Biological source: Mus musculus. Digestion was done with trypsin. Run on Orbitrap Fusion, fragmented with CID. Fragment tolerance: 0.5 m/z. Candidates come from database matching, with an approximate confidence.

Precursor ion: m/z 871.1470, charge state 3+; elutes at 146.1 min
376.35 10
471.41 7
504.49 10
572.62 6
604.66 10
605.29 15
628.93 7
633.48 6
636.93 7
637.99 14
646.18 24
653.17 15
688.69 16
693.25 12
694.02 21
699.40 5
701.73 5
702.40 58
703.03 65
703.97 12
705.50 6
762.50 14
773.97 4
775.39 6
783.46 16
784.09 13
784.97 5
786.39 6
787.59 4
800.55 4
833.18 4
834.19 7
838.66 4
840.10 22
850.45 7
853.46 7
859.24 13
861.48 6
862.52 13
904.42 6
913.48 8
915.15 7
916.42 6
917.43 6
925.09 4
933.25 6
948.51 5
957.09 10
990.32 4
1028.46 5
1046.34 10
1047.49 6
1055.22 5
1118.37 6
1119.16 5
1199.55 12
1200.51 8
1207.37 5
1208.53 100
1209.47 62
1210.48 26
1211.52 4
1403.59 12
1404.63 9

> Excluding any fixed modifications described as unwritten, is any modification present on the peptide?
Yes, the peptide bears a TMT 6/10/11-plex tag on K10 and a TMT 6/10/11-plex tag on K18.

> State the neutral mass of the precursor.
2610.419 Da, found by subtracting 1.00728 from the m/z and multiplying the difference by 3.

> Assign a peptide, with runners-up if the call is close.
* LVEDLESFLK[TMT6plex]PYSVEEQK[TMT6plex] | 99%

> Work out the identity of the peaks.
y(8) 1208.53, y(8) isotope 1209.47, b(10)²⁺ 702.40, y(10)²⁺ 840.10, y(9)²⁺ 783.46, y(4) 762.50, b(10)-H2O²⁺ 693.25, b(10) 1403.59, b(9) 1046.34, y(1) 376.35, y(12)²⁺ 957.09, y(8)²⁺ 604.66, y(2) 504.49, b(10) isotope 1404.63, y(11)²⁺ 913.48, b(8) 933.25, y(3) 633.48, b(9) isotope 1047.49, b(7) 786.39, y(5) 861.48, b(9)-H2O 1028.46, b(6) 699.40, y(6) 948.51

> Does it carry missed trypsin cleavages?
None present.

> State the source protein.
Sodium/potassium-transporting ATPase subunit beta-3 (Atp1b3, P97370), residues 106 to 123.